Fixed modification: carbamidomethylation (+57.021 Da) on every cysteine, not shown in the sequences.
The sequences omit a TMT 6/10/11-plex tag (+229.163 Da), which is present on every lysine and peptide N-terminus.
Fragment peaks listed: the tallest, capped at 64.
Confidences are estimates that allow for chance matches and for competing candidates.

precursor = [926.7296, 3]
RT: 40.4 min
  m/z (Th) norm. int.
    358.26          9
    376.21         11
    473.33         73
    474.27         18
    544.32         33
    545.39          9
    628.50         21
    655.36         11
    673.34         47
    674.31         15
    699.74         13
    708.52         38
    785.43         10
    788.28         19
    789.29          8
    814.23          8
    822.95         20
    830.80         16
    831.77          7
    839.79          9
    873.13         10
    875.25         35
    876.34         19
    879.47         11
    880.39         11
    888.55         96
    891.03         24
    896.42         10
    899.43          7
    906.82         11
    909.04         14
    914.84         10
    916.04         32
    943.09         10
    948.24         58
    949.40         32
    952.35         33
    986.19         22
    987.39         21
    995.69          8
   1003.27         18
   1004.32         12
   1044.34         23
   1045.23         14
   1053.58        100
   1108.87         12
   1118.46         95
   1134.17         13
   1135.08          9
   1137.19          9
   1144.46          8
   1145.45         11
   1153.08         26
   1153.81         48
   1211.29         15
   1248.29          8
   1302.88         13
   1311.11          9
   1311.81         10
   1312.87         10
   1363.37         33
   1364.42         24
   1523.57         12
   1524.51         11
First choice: QWECDGENDCHDQSDEAPK
Assignment confidence: very high
Mass error: -1.1 ppm
Backbone bonds with an ion: 13 of 18
Protein: Prolow-density lipoprotein receptor-related protein 1 (LRP1, Q07954)
Position in protein: 2875-2893
Taxon: Homo sapiens
Stretches of unproven order: W2-D5, G6-E7, D15-E16
Peak annotations: 358.26 (b1 or y1-18), 376.21 (y1), 473.33 (y2), 474.27 (y2 isotope), 544.32 (y3), 545.39 (y3 isotope), 628.50 (y9^2+), 655.36 (y4-18 or b3-18), 673.34 (y4 or b3), 708.52 (y10^2+), 788.28 (y5), 789.29 (y5 isotope), 822.95 (y12^2+), 830.80 (b11^2+), 875.25 (y6), 876.34 (y6 isotope), 879.47 (b12-18^2+), 888.55 (b12^2+), 906.82 (y14-18^2+), 916.04 (y14^2+), 948.24 (b5), 949.40 (b5 isotope), 952.35 (b13^2+), 995.69 (b14^2+), 1003.27 (y7), 1004.32 (y7 isotope), 1044.34 (b15-18^2+ or y16-18^2+), 1053.58 (y16^2+ or b15^2+), 1108.87 (b16-18^2+ or y17-18^2+), 1118.46 (y8), 1144.46 (b17-18^2+), 1153.81 (b17^2+), 1211.29 (y18^2+), 1248.29 (b8), 1363.37 (b9), 1364.42 (b9 isotope), 1523.57 (b10), 1524.51 (b10 isotope)

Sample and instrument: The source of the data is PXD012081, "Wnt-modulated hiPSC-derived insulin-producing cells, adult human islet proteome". Organism of origin: Homo sapiens. The sample: run type: fraction series; material: hiPSC-derived pancreatic endocrine cells and adult pancreatic islets (mixed in TMT pool); extract: basic pH reversed-phase peptide fraction. The enzyme used for digestion was trypsin. Instrument and fragmentation method: Orbitrap Fusion, CID. Fragment masses are of low resolution, good to about 0.5 m/z.